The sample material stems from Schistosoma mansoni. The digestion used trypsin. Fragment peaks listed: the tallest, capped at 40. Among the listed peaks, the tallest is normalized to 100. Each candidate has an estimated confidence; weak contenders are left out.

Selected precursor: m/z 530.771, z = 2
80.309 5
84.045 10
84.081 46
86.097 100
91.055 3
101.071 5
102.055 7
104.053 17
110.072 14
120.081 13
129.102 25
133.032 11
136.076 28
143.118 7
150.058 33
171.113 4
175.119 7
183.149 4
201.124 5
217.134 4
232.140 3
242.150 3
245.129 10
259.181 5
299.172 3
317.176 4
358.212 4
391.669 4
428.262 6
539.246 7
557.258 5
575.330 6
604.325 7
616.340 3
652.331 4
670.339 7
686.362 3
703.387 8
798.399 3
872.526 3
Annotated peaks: 84.045 (immonium E-H2O); 86.097 (immonium L/I); 101.071 (a(1)); 102.055 (immonium E); 104.053 (immonium M); 143.118 (internal-GL-CO); 150.058 (y(1)); 171.113 (internal-GL); 242.150 (internal-LAG); 299.172 (b(3)); 539.246 (b(5)-H2O); 557.258 (b(5)); 652.331 (b(6)-H2O); 670.339 (b(6)); 798.399 (b(8))
Proposed peptides: {"QGLEELAGLM": "almost certain"}
Modified residues: none; Elemental formula: C45H77N11O16S; Bonds covered: 5 of 9; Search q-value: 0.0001; Protein match: Putative sj-Ts1 (G4VLL6); Organism: Schistosoma mansoni; Precursor neutral mass: 1059.527 Da